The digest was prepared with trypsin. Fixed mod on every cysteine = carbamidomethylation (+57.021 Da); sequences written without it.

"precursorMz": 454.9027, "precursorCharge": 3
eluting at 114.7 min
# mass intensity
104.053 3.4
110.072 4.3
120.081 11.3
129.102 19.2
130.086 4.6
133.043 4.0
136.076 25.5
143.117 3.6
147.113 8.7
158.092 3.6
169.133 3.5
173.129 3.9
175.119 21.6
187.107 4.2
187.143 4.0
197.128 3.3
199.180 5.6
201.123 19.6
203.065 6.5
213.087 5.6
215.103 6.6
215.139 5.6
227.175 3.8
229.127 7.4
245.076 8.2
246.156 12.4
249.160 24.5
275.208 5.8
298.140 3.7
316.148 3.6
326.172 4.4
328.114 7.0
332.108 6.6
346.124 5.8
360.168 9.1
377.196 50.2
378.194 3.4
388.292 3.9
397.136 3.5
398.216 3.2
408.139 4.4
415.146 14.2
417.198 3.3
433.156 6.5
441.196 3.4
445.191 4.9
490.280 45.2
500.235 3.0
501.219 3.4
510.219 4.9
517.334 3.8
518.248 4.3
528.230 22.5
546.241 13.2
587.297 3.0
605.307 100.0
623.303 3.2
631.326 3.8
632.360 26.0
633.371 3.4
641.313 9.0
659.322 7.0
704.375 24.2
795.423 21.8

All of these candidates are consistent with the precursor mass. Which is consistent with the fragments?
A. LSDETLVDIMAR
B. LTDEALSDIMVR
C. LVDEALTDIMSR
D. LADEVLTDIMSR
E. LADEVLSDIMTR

Best fit: A
Matching the b and y ions to the spectrum gives 11 for A, 2 for B, 1 for C, 1 for D and 1 for E.

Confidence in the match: firm, 99%
Fragment assignments: immonium M at 104.05; y1-NH3 at 158.09; a2 at 173.13; y1 at 175.12; internal VD-CO at 187.11; internal TL-CO at 187.14; internal TL-H2O at 197.13; b2 at 201.12; internal SD at 203.07; internal VD at 215.10; internal TL at 215.14; y2-NH3 at 229.13; internal DE at 245.08; y2 at 246.16; b3-H2O at 298.14; b3 at 316.15; internal DET-H2O at 328.11; internal SDE at 332.11; internal DET at 346.12; y3-NH3 at 360.17; y3 at 377.20; a4 at 417.20; internal SDET at 433.16; b4 at 445.19; y4 at 490.28; a5 at 518.25; b5-H2O at 528.23; b5 at 546.24; y5-H2O at 587.30; y5 at 605.31; a6 at 631.33; b6-H2O at 641.31; b6 at 659.32; y6 at 704.38